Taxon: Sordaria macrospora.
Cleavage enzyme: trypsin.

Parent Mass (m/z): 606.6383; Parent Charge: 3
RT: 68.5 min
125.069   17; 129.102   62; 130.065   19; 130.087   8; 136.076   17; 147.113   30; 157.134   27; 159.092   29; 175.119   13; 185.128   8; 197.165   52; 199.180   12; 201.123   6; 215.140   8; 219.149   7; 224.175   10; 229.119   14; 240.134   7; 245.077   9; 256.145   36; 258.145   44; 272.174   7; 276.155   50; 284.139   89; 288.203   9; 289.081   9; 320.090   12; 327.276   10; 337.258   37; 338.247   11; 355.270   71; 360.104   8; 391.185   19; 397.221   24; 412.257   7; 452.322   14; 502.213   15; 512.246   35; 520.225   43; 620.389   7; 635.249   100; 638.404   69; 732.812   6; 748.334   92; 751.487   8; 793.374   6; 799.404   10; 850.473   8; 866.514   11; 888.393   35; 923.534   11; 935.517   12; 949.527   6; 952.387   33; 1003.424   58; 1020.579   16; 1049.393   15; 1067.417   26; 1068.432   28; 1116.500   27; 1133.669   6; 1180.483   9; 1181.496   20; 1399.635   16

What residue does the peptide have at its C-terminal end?
Lysine (K)

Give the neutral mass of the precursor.
A neutral mass of 1816.893 Da follows from (m/z − 1.00728) × 3.

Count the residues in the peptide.
15 amino acid residues.

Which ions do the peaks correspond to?
- 129.102: y1-18
- 130.087: y1-17
- 147.113: y1
- 159.092: imm W
- 201.123: internal LD-28
- 224.175: b2-18
- 229.119: internal LD
- 245.077: internal DE
- 256.145: internal PW-28
- 258.145: y2-18
- 276.155: y2
- 284.139: internal PW
- 320.090: internal DGM(ox)
- 327.276: a3
- 337.258: b3-18
- 338.247: b3-17
- 355.270: b3
- 360.104: internal DED
- 391.185: y3
- 397.221: internal LPW
- 452.322: b4
- 502.213: y4-18
- 512.246: internal PWLD
- 520.225: y4
- 620.389: b5-18
- 635.249: y5
- 638.404: b5
- 748.334: y6
- 751.487: b6
- 866.514: b7
- 888.393: y8-64
- 923.534: b8
- 952.387: y8
- 1003.424: y9-64
- 1067.417: y9
- 1116.500: y10-64
- 1399.635: y12-64

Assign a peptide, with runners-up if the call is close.
KLLPWLDGM(ox)LDEDEK [0.99]

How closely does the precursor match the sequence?
By calculation the m/z is 606.6378, which means an error of +0.8 ppm.

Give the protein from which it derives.
Fructose-bisphosphate aldolase (SMACR_08213, A0A8S8ZDL3), residues 117 to 131.